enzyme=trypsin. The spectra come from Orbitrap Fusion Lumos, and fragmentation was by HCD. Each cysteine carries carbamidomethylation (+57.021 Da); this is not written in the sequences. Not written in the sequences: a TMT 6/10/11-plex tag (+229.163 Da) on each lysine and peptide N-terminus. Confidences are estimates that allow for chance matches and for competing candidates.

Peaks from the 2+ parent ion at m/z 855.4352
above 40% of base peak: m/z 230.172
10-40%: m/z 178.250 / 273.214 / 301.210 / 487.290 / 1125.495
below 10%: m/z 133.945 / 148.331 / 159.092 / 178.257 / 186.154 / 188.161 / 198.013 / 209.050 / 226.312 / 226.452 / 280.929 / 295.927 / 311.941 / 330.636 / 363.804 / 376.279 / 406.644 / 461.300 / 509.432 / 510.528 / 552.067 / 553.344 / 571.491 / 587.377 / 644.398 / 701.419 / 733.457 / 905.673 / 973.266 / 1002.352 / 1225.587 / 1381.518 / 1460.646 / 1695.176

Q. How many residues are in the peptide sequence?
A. The peptide is 11 residues long.

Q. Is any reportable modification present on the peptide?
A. The answer is no.

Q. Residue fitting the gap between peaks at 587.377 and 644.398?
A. A difference of 57.021 is observed; it matches glycine (G), residue mass 57.021.

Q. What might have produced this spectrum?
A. AWTTCCGGPNK
How sure: secure

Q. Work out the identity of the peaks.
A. 230.172: whole tag | 301.210: b1 | 273.214: a1 | 487.290: b2 | 587.377: y3 | 701.419: y5 | 159.092: W immonium | 644.398: y4 | 376.279: y1